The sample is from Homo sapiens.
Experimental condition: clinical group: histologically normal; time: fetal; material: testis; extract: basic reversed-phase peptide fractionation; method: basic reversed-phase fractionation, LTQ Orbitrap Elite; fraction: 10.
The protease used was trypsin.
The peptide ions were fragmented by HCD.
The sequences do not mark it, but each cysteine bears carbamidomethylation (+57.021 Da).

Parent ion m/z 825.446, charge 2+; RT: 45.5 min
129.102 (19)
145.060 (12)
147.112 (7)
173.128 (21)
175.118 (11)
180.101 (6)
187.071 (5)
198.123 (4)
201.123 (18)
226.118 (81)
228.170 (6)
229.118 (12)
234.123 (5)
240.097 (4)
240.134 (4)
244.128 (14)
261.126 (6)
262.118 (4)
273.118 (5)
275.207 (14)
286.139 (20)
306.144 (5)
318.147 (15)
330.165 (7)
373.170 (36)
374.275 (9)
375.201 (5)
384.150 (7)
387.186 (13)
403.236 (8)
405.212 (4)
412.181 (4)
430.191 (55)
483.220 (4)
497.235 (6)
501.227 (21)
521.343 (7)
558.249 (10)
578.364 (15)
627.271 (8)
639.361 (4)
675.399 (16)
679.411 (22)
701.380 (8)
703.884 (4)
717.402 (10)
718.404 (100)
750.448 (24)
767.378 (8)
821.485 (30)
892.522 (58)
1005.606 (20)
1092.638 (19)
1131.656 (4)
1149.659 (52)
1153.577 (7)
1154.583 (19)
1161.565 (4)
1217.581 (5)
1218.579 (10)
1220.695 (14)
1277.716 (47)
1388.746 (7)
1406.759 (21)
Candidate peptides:
1. (+43.01)-TVEGAGSIAAATGFVKK (very strong)
Modified residues: carbamylation on the N-terminus | Formula: C72H120N20O24 | Monoisotopic mass: 1648.8784 Da | Intensity explained: 72% | Source protein: Alpha-synuclein (SNCA, P37840) | Residues: 81-97 | Taxon: Homo sapiens | Precursor neutral mass: 1648.877 Da | Order taken from the database: none
Identified fragments: y1-H2O (129.102); b1 (145.060); y1 (147.112); int SI-CO (173.128); int EG (187.071); int SI (201.123); b2-H2O (226.118); int VK (228.170); int VE (229.118); b2 (244.128); int GAGS (273.118); y2 (275.207); int VEG (286.139); int TGF (306.144); b3 (373.170); y3 (374.275); int TGFV (405.212); b4-H2O (412.181); b4 (430.191); b5-H2O (483.220); b5 (501.227); y4 (521.343); b6 (558.249); y5 (578.364); b7-H2O (627.271); y14++ (639.361); y6 (679.411); y15++ (703.884); y7 (750.448); y8 (821.485); y9 (892.522); y10 (1005.606); y11 (1092.638); y12-H2O (1131.656); y12 (1149.659); y13 (1220.695); y14 (1277.716); y15-H2O (1388.746); y15 (1406.759)